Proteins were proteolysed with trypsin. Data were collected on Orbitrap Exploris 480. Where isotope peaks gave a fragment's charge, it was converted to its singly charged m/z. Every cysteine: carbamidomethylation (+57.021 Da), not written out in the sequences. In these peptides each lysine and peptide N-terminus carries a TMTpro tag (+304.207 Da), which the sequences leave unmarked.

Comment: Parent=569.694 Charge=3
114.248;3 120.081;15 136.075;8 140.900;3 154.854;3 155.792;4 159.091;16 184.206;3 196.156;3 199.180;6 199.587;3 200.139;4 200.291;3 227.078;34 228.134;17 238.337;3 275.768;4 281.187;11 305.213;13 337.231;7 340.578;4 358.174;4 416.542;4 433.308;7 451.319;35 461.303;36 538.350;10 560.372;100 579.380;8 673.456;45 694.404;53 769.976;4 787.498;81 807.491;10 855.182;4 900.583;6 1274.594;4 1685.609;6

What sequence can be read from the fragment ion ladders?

At charge 3+, a precursor m/z of 569.694 gives a neutral mass of 1706.060 Da.

For the y series, read from the C-terminus and start from water plus a proton (19.018):
y1 451.319: +432.301 = K(+304.21)
y2 579.380: +128.061 = Q
y3 694.404: +115.024 = D
y4 807.491: +113.087 = L/I
Last y ion to MH+: 899.58 = a gap that could be K(+304.21) + Y, after taking off the terminal +304.21

b-ion series, N-terminus onward, starting at 1.007 (a proton):
b 461.303: +460.296 = a gap that could be R, or G + V, after taking off the terminal +304.21
b 560.372: +99.069 = V
b 673.456: +113.084 = L/I
b 787.498: +114.042 = N
b 900.583: +113.085 = L/I

Sequence with mass gaps: [gap 460.296]VLNLLDQK. Mass does not tell L from I, so L stands for either.

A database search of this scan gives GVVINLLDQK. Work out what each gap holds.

- [TMTpro]-GV: calculated 460.297, observed 460.296
The peptide's calculated mass is 1706.059 Da.

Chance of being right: 99%
Interpreted peaks: 451.319 = y1, 579.380 = y2, 694.404 = y3, 807.491 = y4, 461.303 = b2, 560.372 = b3, 673.456 = b4, 787.498 = b5, 900.583 = b6, 433.308 = a2, 200.139 = IN-CO internal, 228.134 = IN internal, 305.213 = cleaved tag